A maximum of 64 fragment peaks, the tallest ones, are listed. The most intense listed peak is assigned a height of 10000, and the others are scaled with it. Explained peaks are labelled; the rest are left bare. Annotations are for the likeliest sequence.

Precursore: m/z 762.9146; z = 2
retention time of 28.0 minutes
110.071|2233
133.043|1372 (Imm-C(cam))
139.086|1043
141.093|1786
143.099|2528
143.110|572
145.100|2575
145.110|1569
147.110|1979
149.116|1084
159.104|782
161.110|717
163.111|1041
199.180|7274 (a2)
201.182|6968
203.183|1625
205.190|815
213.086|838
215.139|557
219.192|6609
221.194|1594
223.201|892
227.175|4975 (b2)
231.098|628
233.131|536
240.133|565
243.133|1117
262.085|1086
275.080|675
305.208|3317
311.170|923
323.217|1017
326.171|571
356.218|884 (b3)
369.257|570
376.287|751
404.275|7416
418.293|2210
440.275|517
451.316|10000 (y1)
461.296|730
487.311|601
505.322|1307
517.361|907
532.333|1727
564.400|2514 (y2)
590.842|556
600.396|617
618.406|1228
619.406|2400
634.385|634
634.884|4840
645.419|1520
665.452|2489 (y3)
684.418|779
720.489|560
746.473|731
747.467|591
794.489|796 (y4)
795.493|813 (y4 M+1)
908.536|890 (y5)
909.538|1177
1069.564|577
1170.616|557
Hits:
1. ILETC[Carbamidomethyl]NETIK[iTRAQ8plex] (confidence 99%)
Modifications: carbamidomethylation on C5 and an iTRAQ 8-plex tag on K10 | Error: -1.7 ppm | Bonds covered: 7 of 9 | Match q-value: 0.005 | Precursor neutral mass: 1523.815 Da | Order taken from the database: T4-C5

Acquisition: Species sampled: Penaeus vannamei. Recorded for this sample: material: hepatopancreas; treatment: white spot syndrome virus infection; time: 12 h post infection. The peptides come from proteins digested with trypsin. Data acquired on Q Exactive HF.